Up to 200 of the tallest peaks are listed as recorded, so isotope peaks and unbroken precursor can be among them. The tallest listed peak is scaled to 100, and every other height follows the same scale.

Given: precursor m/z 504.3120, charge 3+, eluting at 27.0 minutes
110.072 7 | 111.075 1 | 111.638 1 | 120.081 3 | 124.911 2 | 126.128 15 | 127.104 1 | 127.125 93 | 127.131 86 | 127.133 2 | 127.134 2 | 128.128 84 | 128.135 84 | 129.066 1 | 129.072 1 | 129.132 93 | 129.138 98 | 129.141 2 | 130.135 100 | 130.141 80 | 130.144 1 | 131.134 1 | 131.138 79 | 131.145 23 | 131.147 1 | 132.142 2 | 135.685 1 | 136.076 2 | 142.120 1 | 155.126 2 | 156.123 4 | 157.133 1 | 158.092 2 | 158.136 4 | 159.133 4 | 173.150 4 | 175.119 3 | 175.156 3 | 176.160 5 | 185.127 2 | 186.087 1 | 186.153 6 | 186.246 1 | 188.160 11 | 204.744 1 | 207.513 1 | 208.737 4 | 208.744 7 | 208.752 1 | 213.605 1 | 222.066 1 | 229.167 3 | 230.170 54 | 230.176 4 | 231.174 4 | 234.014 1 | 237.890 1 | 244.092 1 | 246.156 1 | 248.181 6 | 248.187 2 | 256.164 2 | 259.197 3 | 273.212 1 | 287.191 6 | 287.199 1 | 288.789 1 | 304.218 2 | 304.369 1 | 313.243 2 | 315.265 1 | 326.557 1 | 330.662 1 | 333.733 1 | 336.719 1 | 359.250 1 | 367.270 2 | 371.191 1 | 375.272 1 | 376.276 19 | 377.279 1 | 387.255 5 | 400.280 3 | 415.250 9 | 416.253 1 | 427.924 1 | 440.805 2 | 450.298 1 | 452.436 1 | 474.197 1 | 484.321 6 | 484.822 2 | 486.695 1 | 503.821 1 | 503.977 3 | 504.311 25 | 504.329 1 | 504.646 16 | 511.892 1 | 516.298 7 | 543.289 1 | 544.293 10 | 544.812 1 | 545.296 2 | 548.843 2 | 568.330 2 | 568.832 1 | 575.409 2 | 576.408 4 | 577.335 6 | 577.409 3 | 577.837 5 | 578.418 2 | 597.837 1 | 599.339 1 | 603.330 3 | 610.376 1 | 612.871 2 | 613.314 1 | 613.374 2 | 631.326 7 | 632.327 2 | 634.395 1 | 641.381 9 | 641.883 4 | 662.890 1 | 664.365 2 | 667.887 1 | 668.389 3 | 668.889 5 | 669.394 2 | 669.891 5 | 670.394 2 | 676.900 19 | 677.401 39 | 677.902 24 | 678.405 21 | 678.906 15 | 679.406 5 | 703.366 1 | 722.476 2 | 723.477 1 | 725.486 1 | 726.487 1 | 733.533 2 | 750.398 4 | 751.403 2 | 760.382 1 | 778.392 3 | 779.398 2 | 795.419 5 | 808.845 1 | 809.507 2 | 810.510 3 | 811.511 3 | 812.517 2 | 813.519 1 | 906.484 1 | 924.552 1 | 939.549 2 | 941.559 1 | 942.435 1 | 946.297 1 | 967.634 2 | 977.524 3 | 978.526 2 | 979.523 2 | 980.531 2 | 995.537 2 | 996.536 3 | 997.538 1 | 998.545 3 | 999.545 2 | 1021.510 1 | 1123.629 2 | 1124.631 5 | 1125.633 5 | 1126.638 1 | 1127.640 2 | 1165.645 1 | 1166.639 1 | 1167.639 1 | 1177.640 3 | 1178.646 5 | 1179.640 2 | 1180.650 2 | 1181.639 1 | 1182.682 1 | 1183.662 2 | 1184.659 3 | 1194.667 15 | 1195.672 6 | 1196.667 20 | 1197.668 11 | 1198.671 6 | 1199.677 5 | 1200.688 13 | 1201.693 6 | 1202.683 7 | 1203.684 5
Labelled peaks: 376.276 y1 | 733.533 y2 | 367.270 y2^2 | 440.805 y3^2 | 967.634 y4 | 484.321 y4^2 | 548.843 y5^2 | 612.871 y6^2 | 287.191 b1 | 415.250 b2 | 544.293 b3 | 631.326 b4 | 778.392 b5 | 568.330 b6^2 | 359.250 y1-NH3 | 613.314 b4-H2O | 760.382 b5-H2O | 259.197 a1 | 387.255 a2 | 516.298 a3 | 603.330 a4 | 750.398 a5 | 504.311 p^3 | 120.081 imm(F) | 230.170 intact tag | 126.128 tag reporter | 127.125 tag reporter | 127.131 tag reporter | 127.133 tag reporter | 127.134 tag reporter | 128.128 tag reporter | 128.135 tag reporter | 129.132 tag reporter | 129.138 tag reporter | 129.141 tag reporter | 130.135 tag reporter | 130.141 tag reporter | 130.144 tag reporter | 131.134 tag reporter | 131.138 tag reporter | 131.145 tag reporter | 131.147 tag reporter | 132.142 tag reporter 13C | 231.174 intact tag 13C | 377.279 y1 13C | 416.253 b2 13C | 484.822 y4^2 13C | 504.646 p^3 13C | 545.296 b3 13C | 568.832 b6^2 13C | 613.374 y6^2 13C | 632.327 b4 13C | 751.403 a5 13C | 779.398 b5 13C
Matches:
* (+229.16)-GQESFK(+229.16)K(+229.16) (near certain)
PTMs: a TMT 6/10/11-plex tag on the N-terminus, a TMT 6/10/11-plex tag on K6 and a TMT 6/10/11-plex tag on K7
Monoisotopic mass: 1509.9124 Da
Error: +1.2 ppm
Explained intensity: 68%
Bonds covered: 6 of 6
Protein match: Nucleophosmin (NPM1, P06748)
Residues: 224-230
Precursor neutral mass: 1509.914 Da
Stretches of unproven order: none

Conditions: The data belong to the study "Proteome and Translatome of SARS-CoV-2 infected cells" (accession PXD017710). The sample was taken from Homo sapiens. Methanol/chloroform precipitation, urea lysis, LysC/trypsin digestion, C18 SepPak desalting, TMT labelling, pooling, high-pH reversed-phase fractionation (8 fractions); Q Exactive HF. Sample details: run type: fraction series; material: cells; fraction: 5. The proteins underwent trypsin digestion. Instrument: Q Exactive HF, HCD.